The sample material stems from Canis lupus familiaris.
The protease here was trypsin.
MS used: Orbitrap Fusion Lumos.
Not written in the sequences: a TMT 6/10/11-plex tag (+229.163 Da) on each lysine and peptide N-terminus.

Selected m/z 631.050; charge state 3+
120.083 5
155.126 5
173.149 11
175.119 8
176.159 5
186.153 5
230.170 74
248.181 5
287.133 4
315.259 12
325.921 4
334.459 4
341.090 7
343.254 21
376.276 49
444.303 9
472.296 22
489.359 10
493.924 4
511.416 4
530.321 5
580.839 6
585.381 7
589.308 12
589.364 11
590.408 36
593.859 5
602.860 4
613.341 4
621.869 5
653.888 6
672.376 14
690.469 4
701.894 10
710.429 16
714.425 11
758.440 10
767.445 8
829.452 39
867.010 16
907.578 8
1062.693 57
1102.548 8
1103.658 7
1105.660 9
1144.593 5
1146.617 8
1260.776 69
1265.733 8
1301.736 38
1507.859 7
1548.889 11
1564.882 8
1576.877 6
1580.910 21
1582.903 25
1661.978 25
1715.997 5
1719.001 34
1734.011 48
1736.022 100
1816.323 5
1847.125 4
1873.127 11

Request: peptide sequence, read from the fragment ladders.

The precursor m/z of 631.050 at charge 3+ translates to a neutral mass of 1890.128 Da.

y fragments, read from the C-terminus, starting with one water and one proton (19.018):
y1 376.276: +357.258 = K(+229.16)
y2 489.359: +113.083 = L/I
y3 590.408: +101.049 = T
y5 1062.693: +472.285 = possibly D + K(+229.16)
y 1548.889: +486.196 = an unresolved gap
Intact peptide (MH+) less the final y ion: 342.25 = L/I with the terminal +229.16

b ladder (N-terminus first), start = proton (1.007):
b1 343.254: +342.247 = L/I with the terminal +229.16
b2 472.296: +129.042 = E
b3 585.381: +113.085 = L/I
b4 714.425: +129.044 = E
b5 829.452: +115.027 = D
b7 1301.736: +472.284 = possibly D + K(+229.16)
Taking water and the last b ion from MH+ leaves 571.39 = an unresolved gap

From these steps alone: LELED[472.284]TLK. L stands for leucine or isoleucine, which have the same mass.

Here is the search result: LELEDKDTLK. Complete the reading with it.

Gap 472.284 -> K(+229.16)D (472.285)
Whole peptide: calculated 1890.128 Da, measured 1890.128.

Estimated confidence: 0.99
What each peak is: 376.276 -> y1 | 489.359 -> y2 | 590.408 -> y3 | 1062.693 -> y5 | 589.364 -> y6(2+) | 653.888 -> y7(2+) | 710.429 -> y8(2+) | 1548.889 -> y9 | 343.254 -> b1 | 472.296 -> b2 | 585.381 -> b3 | 714.425 -> b4 | 829.452 -> b5 | 593.859 -> b6(2+) | 1301.736 -> b7 | 701.894 -> b8(2+) | 758.440 -> b9(2+) | 315.259 -> a1 | 444.303 -> a2 | 230.170 -> cleaved tag